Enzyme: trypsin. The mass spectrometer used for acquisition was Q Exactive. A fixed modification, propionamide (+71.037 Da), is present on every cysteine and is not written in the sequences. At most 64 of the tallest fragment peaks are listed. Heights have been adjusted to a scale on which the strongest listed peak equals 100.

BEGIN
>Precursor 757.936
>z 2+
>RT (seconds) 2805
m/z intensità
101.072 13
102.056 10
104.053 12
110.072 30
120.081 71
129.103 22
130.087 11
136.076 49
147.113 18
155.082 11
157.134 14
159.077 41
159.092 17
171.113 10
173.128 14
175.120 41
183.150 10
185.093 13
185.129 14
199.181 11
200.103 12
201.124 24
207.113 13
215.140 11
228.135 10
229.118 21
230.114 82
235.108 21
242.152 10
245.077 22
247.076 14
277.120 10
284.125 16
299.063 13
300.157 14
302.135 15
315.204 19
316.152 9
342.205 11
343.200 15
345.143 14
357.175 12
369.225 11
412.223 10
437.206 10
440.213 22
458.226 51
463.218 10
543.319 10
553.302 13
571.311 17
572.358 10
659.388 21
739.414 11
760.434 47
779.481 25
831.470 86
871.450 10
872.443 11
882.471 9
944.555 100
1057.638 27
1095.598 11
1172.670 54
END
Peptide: TGAIDIIATSALNVR
Certainty: 99%
Modifications: none; Elemental formula: C65H115N19O22; Theoretical neutral mass: 1513.8464 Da; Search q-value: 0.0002
Peak identities:
944.56: y9
831.47: y8
230.11: b3
1172.67: y11
458.23: b5
760.43: y7
175.12: y1
159.08: b2
1057.64: y10
201.12: internal ID-CO
440.21: b5-H2O
229.12: internal ID
659.39: y6
315.20: a4
571.31: b6
343.20: b4
185.13: internal AI
157.13: internal AI-CO
300.16: internal AID
553.30: b6-H2O
342.21: internal IDI
543.32: a6
572.36: y5
242.15: internal GAI
228.14: internal LN